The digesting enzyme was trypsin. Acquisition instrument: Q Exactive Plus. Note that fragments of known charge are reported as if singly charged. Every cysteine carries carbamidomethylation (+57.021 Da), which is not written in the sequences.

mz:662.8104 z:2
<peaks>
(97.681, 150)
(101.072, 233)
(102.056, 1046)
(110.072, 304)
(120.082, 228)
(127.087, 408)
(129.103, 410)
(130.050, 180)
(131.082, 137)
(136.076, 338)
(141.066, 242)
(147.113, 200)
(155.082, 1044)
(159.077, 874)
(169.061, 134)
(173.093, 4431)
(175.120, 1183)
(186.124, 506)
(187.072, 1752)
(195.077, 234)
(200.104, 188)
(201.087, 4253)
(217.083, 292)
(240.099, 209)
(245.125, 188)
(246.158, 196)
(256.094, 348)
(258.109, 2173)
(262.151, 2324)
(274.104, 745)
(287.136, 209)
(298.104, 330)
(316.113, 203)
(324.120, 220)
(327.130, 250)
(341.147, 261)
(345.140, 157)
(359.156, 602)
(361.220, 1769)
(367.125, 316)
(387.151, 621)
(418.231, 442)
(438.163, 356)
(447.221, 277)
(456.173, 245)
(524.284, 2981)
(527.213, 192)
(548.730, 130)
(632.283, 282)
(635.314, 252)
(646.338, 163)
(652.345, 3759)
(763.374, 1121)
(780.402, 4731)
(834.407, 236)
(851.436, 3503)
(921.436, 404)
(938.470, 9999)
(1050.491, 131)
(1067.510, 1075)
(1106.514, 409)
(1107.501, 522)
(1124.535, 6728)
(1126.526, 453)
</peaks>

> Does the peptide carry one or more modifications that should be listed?
None.

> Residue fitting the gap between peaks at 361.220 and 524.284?
The separation is 163.064, consistent with tyrosine (Y) at residue mass 163.063.

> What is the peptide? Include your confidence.
1. AEGESAQQYVSR (almost certain)

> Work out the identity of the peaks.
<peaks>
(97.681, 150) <?>
(101.072, 233) <imm Q>
(102.056, 1046) <imm E>
(110.072, 304) <?>
(120.082, 228) <?>
(127.087, 408) <?>
(129.103, 410) <?>
(130.050, 180) <?>
(131.082, 137) <internal-SA-28>
(136.076, 338) <imm Y>
(141.066, 242) <internal-SA-18>
(147.113, 200) <?>
(155.082, 1044) <?>
(159.077, 874) <internal-SA>
(169.061, 134) <internal-EG-18>
(173.093, 4431) <a2>
(175.120, 1183) <y1>
(186.124, 506) <?>
(187.072, 1752) <internal-EG>
(195.077, 234) <?>
(200.104, 188) <internal-AQ>
(201.087, 4253) <b2>
(217.083, 292) <internal-ES>
(240.099, 209) <b3-18>
(245.125, 188) <y2-17>
(246.158, 196) <?>
(256.094, 348) <internal-GES-18>
(258.109, 2173) <b3>
(262.151, 2324) <y2>
(274.104, 745) <internal-GES>
(287.136, 209) <internal-SAQ>
(298.104, 330) <internal-EGE-18>
(316.113, 203) <internal-EGE>
(324.120, 220) <?>
(327.130, 250) <?>
(341.147, 261) <?>
(345.140, 157) <internal-GESA>
(359.156, 602) <a4>
(361.220, 1769) <y3>
(367.125, 316) <?>
(387.151, 621) <b4>
(418.231, 442) <?>
(438.163, 356) <?>
(447.221, 277) <?>
(456.173, 245) <b5-18>
(524.284, 2981) <y4>
(527.213, 192) <b6-18>
(548.730, 130) <?>
(632.283, 282) <?>
(635.314, 252) <y5-17>
(646.338, 163) <?>
(652.345, 3759) <y5>
(763.374, 1121) <y6-17>
(780.402, 4731) <y6>
(834.407, 236) <y7-17>
(851.436, 3503) <y7>
(921.436, 404) <y8-17>
(938.470, 9999) <y8>
(1050.491, 131) <y9-17>
(1067.510, 1075) <y9>
(1106.514, 409) <?>
(1107.501, 522) <y10-17>
(1124.535, 6728) <y10>
(1126.526, 453) <?>
</peaks>